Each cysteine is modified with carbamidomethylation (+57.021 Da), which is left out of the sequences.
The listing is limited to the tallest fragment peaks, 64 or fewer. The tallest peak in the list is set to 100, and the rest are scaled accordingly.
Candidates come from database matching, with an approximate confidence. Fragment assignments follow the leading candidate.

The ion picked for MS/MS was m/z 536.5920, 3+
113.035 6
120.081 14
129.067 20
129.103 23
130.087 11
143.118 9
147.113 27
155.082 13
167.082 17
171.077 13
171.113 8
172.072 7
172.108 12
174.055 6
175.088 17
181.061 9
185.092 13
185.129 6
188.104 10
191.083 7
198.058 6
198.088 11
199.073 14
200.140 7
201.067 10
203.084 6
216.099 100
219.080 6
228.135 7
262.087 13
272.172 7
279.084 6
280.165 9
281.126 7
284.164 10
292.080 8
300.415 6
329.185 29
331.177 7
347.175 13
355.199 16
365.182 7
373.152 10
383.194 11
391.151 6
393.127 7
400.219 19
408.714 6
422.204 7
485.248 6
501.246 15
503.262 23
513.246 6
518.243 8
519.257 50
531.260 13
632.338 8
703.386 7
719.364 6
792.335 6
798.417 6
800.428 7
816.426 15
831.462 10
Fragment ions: 129.103 = y1-H2O; 130.087 = y1-NH3; 147.113 = y1; 155.082 = internal-PG; 167.082 = internal-PS-H2O; 185.092 = internal-PS; 185.129 = internal-LA; 188.104 = a2; 198.088 = b2-H2O; 199.073 = b2-NH3; 200.140 = internal-NL-CO; 203.084 = internal-AM; 216.099 = b2; 228.135 = internal-NL; 262.087 = internal-M[Oxidation]N; 279.084 = internal-MM[Oxidation]; 329.185 = b3; 355.199 = internal-SLPG; 365.182 = y2; 373.152 = internal-PGW[Dioxidation]; 383.194 = b4-NH3; 393.127 = internal-MM[Oxidation]N; 400.219 = b4; 408.714 = y7++; 422.204 = y3; 501.246 = y4-H2O; 503.262 = a5; 513.246 = b5-H2O; 519.257 = y4; 531.260 = b5; 632.338 = y5; 719.364 = y6; 792.335 = b7; 798.417 = y7-H2O; 816.426 = y7
Peptide call: TNLAMM[Oxidation]NPSLPGW[Dioxidation]K
Match confidence: favoured
Other possibilities: TNLAM[Oxidation]MNPSLPGW[Dioxidation]K [outside chance]
The fragments leave the site open.
Protein's organism: Homo sapiens; Precursor neutral mass: 1606.754 Da

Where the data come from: Origin (species): Homo sapiens. The proteins were cleaved with trypsin. Instrument: Q Exactive; fragmentation: HCD.